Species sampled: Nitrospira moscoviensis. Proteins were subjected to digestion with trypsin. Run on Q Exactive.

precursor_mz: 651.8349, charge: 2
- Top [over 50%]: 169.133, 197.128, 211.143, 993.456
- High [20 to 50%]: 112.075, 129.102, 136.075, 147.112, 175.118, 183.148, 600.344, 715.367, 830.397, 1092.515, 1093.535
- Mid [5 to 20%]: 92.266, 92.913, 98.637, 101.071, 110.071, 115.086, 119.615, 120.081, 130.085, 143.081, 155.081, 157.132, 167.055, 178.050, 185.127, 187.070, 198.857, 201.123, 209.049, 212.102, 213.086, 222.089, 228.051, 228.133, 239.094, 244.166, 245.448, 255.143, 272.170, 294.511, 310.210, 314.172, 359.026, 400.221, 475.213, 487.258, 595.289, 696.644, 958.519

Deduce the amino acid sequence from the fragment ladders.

With m/z 651.8349 and charge 2+, the precursor has a neutral mass of 1301.655 Da.

Stepping through the y ions from the C-terminus, beginning from water plus a proton (19.018):
y1 175.118: +156.100 = R
y2 272.170: +97.052 = P
y3 400.221: +128.051 = Q
y4 487.258: +87.037 = S
y5 600.344: +113.086 = L/I
y6 715.367: +115.023 = D
y7 830.397: +115.030 = D
y8 993.456: +163.059 = Y
y9 1092.515: +99.059 = V
Last y -> MH+ (whole peptide): 210.15 = maybe L/I + P; order not shown

b-ion ladder, read starting at the N-terminus, from a single proton (1.007):
b2 211.143: +210.136 = maybe L/I + P; order not shown
b3 310.210: +99.067 = V

From these steps alone: [210.136 Da]VYDDLSQPR. Each L may be isoleucine.

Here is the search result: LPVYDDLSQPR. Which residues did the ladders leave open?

LP weighs 210.137, for the gap of 210.136.
Calculated mass 1301.662 Da; observed 1301.655 Da.

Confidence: confident
Peaks accounted for:
175.118,y1
272.170,y2
400.221,y3
487.258,y4
600.344,y5
715.367,y6
830.397,y7
993.456,y8
1092.515,y9
595.289,y10^2
211.143,b2
310.210,b3
255.143,y2-NH3
183.148,a2
169.133,internal PV-CO
197.128,internal PV
201.123,internal LS
475.213,internal PVYD
101.071,imm(Q)
136.075,imm(Y)